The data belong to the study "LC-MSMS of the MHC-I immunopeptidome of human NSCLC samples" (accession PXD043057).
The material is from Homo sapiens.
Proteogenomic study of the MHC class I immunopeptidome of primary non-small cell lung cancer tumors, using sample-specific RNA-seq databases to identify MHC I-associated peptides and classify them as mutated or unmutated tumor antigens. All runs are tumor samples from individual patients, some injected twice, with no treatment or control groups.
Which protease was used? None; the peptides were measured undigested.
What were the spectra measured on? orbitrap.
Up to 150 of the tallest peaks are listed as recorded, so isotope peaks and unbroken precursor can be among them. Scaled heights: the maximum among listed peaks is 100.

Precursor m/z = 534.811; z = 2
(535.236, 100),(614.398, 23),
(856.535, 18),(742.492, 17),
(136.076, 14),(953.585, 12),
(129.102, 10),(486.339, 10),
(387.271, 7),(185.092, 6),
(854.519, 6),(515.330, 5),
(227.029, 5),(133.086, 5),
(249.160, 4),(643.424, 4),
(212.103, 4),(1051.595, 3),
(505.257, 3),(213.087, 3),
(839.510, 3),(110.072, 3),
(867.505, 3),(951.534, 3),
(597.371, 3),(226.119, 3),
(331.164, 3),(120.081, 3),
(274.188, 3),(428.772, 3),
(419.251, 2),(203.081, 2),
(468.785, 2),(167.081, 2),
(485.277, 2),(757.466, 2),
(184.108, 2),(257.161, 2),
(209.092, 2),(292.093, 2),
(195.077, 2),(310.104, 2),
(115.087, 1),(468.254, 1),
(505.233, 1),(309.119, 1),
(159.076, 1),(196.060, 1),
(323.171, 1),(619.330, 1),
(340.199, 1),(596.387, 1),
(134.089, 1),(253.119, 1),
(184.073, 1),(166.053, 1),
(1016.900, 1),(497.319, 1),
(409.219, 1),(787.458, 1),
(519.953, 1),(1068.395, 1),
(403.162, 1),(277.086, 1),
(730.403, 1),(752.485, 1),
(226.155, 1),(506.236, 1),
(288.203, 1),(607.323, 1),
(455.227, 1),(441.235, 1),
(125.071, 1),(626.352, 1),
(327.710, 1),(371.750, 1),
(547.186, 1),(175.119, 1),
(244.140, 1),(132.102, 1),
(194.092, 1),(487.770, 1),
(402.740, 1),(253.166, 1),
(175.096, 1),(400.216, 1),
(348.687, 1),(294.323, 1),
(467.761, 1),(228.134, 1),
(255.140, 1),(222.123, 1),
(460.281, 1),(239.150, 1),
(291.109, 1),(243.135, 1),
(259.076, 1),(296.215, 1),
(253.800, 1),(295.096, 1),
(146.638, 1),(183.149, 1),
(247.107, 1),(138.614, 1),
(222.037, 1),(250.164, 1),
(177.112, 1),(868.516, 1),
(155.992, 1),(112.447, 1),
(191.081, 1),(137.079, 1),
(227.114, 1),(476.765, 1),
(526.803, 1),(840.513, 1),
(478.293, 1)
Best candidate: DPNKQVIRV
Probability: 99%
Chemical formula: C46H81N15O14
Share of listed intensity explained: 35%
Bond coverage: 8 of 8
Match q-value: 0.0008
From protein: Eukaryotic translation initiation factor 3 subunit D (EIF3D, O15371)
Position in protein: 511-519
Protein's organism: Homo sapiens
Stretches of unproven order: none
Ion assignments:
y2	274.188
y3	387.271
y4	486.339
y5	614.398
y6	742.492
y6++	371.750
y7	856.535
y7++	428.772
y8	953.585
b2	213.087
b4	455.227
b8	951.534
y2-NH3	257.161
y5-NH3	597.371
y7-NH3	839.510
y8-NH3++	468.785
b2-H2O	195.077
b3-H2O	309.119
b3-NH3	310.104
b8-NH3++	467.761
a2	185.092
internal PN-CO	184.108
internal PN	212.103
internal QV	228.134
internal PNK	340.199
internal PNKQ	468.254
internal QVIR	497.319
y7-NH3 13C	840.513